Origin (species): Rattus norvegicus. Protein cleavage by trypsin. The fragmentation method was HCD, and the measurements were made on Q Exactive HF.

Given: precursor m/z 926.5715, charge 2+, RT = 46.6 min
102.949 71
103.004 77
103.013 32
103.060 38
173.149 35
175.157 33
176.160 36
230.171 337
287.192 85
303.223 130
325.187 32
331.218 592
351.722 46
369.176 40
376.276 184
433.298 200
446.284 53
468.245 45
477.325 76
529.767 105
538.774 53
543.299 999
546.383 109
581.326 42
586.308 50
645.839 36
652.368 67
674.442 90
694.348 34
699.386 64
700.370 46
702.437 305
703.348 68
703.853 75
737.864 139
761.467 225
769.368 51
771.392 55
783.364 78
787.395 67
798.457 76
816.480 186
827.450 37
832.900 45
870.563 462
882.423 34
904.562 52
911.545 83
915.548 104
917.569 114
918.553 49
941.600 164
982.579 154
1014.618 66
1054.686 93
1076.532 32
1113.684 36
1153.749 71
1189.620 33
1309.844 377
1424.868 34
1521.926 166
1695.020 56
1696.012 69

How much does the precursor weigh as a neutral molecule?
By the relation M = (m/z − 1.00728) × 2, M is 1851.128 Da.

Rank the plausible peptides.
  [+229.1629]-TPN[+0.9840]GVVLAPVQLGK[+229.1629] - 0.99

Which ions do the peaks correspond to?
y1 +K[+229.1629]	376.276
y2 +G	433.298
y3 +L	546.383
y4 +Q	674.442
y6 +PV	870.563
y7 +A	941.600
y8 +L	1054.686
y9 +V	1153.749
y11 +GV	1309.844
y12 +N[+0.9840]	1424.868
y13 +P	1521.926
y13(2+)	761.467
b1 +[+229.1629]-T	331.218
b3 +PN[+0.9840]	543.299
b5 +GV	699.386
b6 +V	798.457
b7 +L	911.545
b8 +A	982.579
a1	303.223
precursor-H2O(2+)	917.569
int. PVQ	325.187
int. PN[+0.9840]GV	369.176
int. PN[+0.9840]GVV	468.245
int. PN[+0.9840]GVVL	581.326
cleaved tag	230.171

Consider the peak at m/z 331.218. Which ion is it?
For m/z 331.218, the assignment is b1: the first residue (T), charge 1+.

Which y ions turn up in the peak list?
y1, y2, y3, y4, y6, y7, y8, y9, y11, y12 and y13.